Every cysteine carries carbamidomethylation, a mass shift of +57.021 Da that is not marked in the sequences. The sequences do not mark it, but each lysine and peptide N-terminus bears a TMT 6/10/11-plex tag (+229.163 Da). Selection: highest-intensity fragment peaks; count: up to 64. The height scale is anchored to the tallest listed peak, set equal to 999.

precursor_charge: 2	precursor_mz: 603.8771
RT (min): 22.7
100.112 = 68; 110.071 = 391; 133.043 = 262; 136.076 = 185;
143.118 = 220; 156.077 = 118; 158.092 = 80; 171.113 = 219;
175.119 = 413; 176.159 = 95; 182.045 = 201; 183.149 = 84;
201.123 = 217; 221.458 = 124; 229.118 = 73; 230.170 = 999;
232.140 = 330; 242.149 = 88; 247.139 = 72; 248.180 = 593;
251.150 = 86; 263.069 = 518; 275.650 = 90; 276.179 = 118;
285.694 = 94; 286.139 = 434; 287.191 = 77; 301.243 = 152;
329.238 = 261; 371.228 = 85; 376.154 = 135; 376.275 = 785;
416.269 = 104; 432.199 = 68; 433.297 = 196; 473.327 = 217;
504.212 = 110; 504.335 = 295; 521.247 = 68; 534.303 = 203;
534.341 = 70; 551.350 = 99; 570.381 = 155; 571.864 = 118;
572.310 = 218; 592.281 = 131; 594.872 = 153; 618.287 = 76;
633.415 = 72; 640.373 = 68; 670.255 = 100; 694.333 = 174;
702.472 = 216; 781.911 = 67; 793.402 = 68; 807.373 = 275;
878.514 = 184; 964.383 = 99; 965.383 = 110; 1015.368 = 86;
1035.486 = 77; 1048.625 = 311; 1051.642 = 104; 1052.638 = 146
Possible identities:
* VSGTSIGK - very high
Calculated mass: 1205.7385 Da
Precursor error: +0.9 ppm
Explained intensity: 24%
Protein: Large ribosomal subunit protein uL3 (rplC, A0A6P1ZDV1)
Precursor neutral mass: 1205.740 Da
Order taken from the database: G3-T4, S5-I6
Marked peaks:
230.17: whole tag
301.24: a1
329.24: b1
376.28: y1
416.27: b2
433.30: y2
594.87: prec-H2O^2
633.42: y4
878.51: y7

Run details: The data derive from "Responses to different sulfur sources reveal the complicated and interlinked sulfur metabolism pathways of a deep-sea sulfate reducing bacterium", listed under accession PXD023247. Organism of origin: Oceanidesulfovibrio marinus. Conditions of this sample: run type: fraction series; strain: CS1; material: cells. Enzyme: trypsin. MS/MS on Q Exactive Plus, fragmentation by HCD.